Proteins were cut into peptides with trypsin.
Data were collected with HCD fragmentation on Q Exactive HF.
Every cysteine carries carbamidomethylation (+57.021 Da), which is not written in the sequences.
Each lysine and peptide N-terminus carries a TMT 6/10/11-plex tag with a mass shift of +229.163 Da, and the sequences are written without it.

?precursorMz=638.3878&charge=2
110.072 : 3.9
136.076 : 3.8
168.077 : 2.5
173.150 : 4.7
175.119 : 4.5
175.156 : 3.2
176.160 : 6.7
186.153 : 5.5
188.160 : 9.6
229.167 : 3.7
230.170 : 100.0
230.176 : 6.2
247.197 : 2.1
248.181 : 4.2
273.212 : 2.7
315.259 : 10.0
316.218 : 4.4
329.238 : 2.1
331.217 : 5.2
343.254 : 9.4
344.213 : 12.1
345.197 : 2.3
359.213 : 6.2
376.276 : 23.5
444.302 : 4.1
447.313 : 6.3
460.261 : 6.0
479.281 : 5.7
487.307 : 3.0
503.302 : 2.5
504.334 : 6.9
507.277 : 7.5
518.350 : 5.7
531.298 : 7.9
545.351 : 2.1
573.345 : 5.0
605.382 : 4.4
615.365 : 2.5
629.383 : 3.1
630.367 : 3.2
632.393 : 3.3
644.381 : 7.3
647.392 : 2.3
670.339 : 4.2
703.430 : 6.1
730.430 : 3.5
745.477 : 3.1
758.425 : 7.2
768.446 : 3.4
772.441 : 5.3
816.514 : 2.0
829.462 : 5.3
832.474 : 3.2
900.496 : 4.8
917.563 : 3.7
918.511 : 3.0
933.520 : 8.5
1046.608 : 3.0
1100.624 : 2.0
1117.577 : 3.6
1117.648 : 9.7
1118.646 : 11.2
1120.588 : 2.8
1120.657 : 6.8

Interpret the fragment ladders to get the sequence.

For precursor m/z 638.3878 and charge 2+: neutral mass 1274.761 Da.

y-ion series, C-terminus onward, starting at 19.018 (water plus a proton):
y1 376.276: +357.258 = K(+229.16)
y2 447.313: +71.037 = A
y3 518.350: +71.037 = A
y5 703.430: +185.080 = a gap, perhaps A + N, or G + Q
y6 832.474: +129.044 = E
y7 933.520: +101.046 = T
Whole peptide (MH+) minus the last y ion: 342.25 = L/I with the terminal +229.16

Start at 1.007 (a proton) and follow the b series from the N-terminus:
b1 343.254: +342.247 = L/I with the terminal +229.16
b2 444.302: +101.048 = T
b3 573.345: +129.043 = E
b4 630.367: +57.022 = G
b5 758.425: +128.058 = Q
b6 829.462: +71.037 = A
b7 900.496: +71.034 = A
Gap between the last b ion and the whole peptide (MH+, less water): 357.26 = K(+229.16)

For the matched peptide, ITEGQAAK, the calculated mass is 1274.760 Da. Caveat: nothing in these steps tells L from I.

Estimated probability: 99%
Annotation: 376.276 y1, 447.313 y2, 518.350 y3, 703.430 y5, 832.474 y6, 933.520 y7, 343.254 b1, 444.302 b2, 573.345 b3, 630.367 b4, 758.425 b5, 829.462 b6, 900.496 b7, 315.259 a1, 545.351 a3, 730.430 a5, 629.383 prec-H2O²⁺, 230.170 whole tag